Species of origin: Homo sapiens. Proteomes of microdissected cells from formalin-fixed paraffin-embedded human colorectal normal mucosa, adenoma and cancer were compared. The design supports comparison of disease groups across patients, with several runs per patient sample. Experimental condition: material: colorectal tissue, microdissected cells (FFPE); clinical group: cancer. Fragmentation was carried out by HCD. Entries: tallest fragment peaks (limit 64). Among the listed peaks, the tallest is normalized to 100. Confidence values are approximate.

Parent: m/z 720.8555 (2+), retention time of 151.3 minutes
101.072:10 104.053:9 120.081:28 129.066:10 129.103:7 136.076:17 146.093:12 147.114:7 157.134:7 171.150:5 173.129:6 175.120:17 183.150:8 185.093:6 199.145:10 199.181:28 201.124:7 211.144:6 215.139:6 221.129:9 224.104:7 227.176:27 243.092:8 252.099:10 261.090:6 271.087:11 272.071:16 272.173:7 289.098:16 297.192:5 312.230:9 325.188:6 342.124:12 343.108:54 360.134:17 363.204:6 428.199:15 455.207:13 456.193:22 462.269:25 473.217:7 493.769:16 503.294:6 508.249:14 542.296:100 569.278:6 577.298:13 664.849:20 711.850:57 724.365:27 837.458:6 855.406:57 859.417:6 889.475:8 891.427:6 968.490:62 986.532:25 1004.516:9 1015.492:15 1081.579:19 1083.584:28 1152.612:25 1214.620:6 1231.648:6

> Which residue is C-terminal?
That is arginine (R).

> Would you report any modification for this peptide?
Yes, it carries carbamidomethylation on C2.

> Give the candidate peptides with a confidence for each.
- QC[Carbamidomethyl]AIIMFDVTSR (secure)

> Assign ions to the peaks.
101.072 a1, 104.053 immonium M, 120.081 immonium F, 173.129 internal VT-CO, 175.120 y1, 199.181 internal II-CO, 201.124 internal VT, 227.176 internal II, 271.087 b2-H2O, 272.071 b2-NH3, 289.098 b2, 342.124 b3-H2O, 343.108 b3-NH3, 360.134 b3, 363.204 y3, 455.207 b4-H2O, 456.193 b4-NH3, 462.269 y4, 473.217 b4, 569.278 b5-NH3, 577.298 y5, 711.850 p-H2O(2+), 724.365 y6, 855.406 y7, 968.490 y8, 1081.579 y9, 1152.612 y10